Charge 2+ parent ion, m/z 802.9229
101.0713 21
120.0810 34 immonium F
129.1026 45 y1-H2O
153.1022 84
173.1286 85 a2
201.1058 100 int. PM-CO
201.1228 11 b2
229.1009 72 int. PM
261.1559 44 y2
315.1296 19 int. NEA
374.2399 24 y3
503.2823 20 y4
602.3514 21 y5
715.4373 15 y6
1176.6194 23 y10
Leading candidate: TVPMFNEALVELNK [high]
Modifications: none
Bond coverage: 7 of 13

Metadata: Proteins were subjected to digestion with trypsin. Acquisition was done on Q Exactive.